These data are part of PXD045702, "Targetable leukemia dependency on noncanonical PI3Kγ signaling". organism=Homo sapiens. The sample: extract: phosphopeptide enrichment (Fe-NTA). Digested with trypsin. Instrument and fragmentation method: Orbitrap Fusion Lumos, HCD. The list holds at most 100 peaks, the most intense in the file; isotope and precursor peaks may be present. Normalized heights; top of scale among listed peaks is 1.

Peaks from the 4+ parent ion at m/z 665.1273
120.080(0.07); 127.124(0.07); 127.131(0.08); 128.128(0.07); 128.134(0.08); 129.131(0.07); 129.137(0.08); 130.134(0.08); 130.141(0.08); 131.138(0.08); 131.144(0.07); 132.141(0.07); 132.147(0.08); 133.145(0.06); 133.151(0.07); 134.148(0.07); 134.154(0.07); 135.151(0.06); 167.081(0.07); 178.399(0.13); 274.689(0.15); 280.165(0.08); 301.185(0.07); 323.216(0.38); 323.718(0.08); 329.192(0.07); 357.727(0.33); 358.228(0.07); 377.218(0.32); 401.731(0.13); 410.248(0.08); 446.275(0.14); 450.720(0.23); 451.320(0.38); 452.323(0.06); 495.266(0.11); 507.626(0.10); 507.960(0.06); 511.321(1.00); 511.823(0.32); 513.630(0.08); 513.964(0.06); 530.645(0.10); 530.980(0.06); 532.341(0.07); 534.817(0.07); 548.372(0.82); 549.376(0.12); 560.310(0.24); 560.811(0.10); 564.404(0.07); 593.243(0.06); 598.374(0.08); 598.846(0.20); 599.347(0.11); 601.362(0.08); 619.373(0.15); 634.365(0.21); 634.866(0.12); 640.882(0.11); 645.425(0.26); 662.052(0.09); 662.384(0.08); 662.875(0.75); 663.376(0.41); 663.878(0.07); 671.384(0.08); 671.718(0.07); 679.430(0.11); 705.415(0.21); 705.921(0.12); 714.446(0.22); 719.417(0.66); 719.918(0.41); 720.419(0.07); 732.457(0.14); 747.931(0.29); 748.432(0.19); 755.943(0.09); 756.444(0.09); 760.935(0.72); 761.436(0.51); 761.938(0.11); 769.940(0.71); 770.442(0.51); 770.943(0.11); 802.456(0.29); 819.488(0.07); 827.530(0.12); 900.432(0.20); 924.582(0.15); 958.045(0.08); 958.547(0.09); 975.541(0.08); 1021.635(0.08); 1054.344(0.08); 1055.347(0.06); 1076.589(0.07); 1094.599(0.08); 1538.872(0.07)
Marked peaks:
127.124	reporter
127.131	reporter
128.128	reporter
128.134	reporter
129.131	reporter
129.137	reporter
130.134	reporter
130.141	reporter
131.138	reporter
131.144	reporter
132.141	reporter
132.147	reporter
133.145	reporter
133.151	reporter
134.148	reporter
134.154	reporter
135.151	reporter
274.689	y2^2
323.216	y3^2
323.718	y3^2 13C
357.727	y4-H3PO4^2
358.228	y4-H3PO4^2 13C
451.320	y1
452.323	y1 13C
511.321	y7-H3PO4^2
511.823	y7-H3PO4^2 13C
513.630	b11^3
513.964	b11^3 13C
534.817	b6^2
548.372	y2
549.376	y2 13C
560.310	y7^2
560.811	y7^2 13C
598.374	b2
598.846	b7^2
599.347	b7^2 13C
634.365	b8^2
634.866	b8^2 13C
645.425	y3
662.875	b9^2
663.376	b9^2 13C
663.878	b9^2 13C2
714.446	y4-H3PO4
719.417	b10^2
719.918	b10^2 13C
720.419	b10^2 13C2
760.935	b11-H2O^2
761.436	b11-H2O^2 13C
761.938	b11-H2O^2 13C2
769.940	b11^2
770.442	b11^2 13C
770.943	b11^2 13C2
827.530	y5-H3PO4
924.582	y6-H3PO4
958.045	b15-H3PO4^2
958.547	b15-H3PO4^2 13C
1021.635	y7-H3PO4
1538.872	b11
Likeliest peptide: [+304.2071]-RHPPLYQAGLTPPLS[+79.9663]PPK[+304.2071] - near certain
Modifications: a TMTpro tag on the N-terminus, phosphorylation on S15 and a TMTpro tag on K18 | Molecular formula: C108[13C]14H196N27[15N]4O32P | Calculated mass: 2656.4751 Da | Mass error: +1.9 ppm | Intensity explained: 72% | Organism: Homo sapiens | Stretches of unproven order: R1-H2, P3-Y6, P12-S15